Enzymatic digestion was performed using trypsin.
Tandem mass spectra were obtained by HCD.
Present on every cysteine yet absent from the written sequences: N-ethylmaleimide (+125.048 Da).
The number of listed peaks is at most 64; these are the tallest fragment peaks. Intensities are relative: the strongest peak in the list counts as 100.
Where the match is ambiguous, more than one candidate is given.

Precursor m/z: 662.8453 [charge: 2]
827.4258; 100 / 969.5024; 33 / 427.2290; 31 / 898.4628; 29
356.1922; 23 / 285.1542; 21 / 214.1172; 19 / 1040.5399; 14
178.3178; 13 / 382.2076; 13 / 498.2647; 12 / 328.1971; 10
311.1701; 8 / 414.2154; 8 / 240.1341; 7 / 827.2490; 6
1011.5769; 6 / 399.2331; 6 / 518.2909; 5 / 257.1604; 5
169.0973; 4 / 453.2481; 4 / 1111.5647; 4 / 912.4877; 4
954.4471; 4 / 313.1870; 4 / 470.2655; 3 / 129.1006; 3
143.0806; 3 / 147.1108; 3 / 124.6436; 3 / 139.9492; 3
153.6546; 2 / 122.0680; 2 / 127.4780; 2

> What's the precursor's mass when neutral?
1323.676 Da, the result of (m/z minus 1.00728) times 2.

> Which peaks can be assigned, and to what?
518.2909 is y4, 827.4258 is y7 +PPD, 414.2154 is y7++, 898.4628 is y8 +A, 969.5024 is y9 +A, 1040.5399 is y10 +A, 1111.5647 is y11 +A, 143.0806 is b2 +AA, 214.1172 is b3 +A, 285.1542 is b4 +A, 356.1922 is b5 +A, 427.2290 is b6 +A, 498.2647 is b7 +A, 257.1604 is a4, 328.1971 is a5, 399.2331 is a6, 169.0973 is AP internal, 240.1341 is AAP internal, 311.1701 is AAAP internal

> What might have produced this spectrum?
* AAAAAAAPPDLETR (very high, 99%)